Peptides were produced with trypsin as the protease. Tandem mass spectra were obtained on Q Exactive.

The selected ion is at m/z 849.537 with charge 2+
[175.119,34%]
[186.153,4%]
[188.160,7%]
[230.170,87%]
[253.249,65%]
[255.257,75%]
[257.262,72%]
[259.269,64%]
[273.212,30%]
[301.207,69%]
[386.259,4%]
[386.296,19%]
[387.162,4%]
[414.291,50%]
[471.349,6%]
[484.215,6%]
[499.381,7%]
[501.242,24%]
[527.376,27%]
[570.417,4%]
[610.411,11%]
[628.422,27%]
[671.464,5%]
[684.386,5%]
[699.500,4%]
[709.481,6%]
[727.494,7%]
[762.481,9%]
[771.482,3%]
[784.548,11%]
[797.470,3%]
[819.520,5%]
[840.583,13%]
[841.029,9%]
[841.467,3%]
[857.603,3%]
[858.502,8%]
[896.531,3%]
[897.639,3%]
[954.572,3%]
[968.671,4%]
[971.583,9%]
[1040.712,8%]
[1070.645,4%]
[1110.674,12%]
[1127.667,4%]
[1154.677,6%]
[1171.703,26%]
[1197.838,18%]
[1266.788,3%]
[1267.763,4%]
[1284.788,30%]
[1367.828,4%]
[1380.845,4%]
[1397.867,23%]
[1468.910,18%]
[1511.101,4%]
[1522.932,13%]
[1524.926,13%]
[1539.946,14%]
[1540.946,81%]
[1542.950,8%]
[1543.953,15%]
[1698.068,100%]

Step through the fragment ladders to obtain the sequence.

The precursor appears at m/z 849.537 with charge 2+; its neutral mass is 1697.059 Da.

In the y series, reading runs from the C-terminus and begins at water plus a proton (19.018):
y1 175.119: +156.101 = R
y? 501.242: +326.123 = a gap consistent with Y + Y
y? 858.502: +357.260 = K(+229.16)
y? 971.583: +113.081 = L/I
y? 1070.645: +99.062 = V
y? 1171.703: +101.058 = T
y? 1284.788: +113.085 = L/I
y? 1397.867: +113.079 = L/I
What is left from the last y ion to MH+: 300.20 = A with the terminal +229.16

The b ions, taken from the N-terminus, build up from a proton (1.007):
b1 301.207: +300.200 = A with the terminal +229.16
b2 414.291: +113.084 = L/I
b3 527.376: +113.085 = L/I
b4 628.422: +101.046 = T
b5 727.494: +99.072 = V
b6 840.583: +113.089 = L/I
b7 1197.838: +357.255 = K(+229.16)

Result: [TMT6plex]-ALLTVLK[TMT6plex][gap 326.123]R, incomplete where a mass is shown. I and L are not distinguished.

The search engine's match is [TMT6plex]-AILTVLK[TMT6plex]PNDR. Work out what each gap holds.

The gap of 326.123 is PND, calculated 326.123.
Peptide mass: 1697.061 Da (calculated).

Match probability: 99%
Interpreted peaks: 175.12 y1 | 501.24 y4 | 858.50 y5 | 971.58 y6 | 1070.65 y7 | 1171.70 y8 | 1284.79 y9 | 1397.87 y10 | 301.21 b1 | 414.29 b2 | 527.38 b3 | 628.42 b4 | 727.49 b5 | 840.58 b6 | 1197.84 b7 | 762.48 b10++ | 387.16 y3-NH3 | 484.22 y4-NH3 | 841.47 y5-NH3 | 1154.68 y8-NH3 | 1267.76 y9-NH3 | 1380.85 y10-NH3 | 610.41 b4-H2O | 709.48 b5-H2O | 273.21 a1 | 386.30 a2 | 499.38 a3 | 699.50 a5 | 841.03 precursor-NH3++ | 1698.07 precursor | 471.35 internal LK[TMT6plex] | 570.42 internal VLK[TMT6plex] | 671.46 internal TVLK[TMT6plex] | 684.39 internal K[TMT6plex]PND | 230.17 tag ion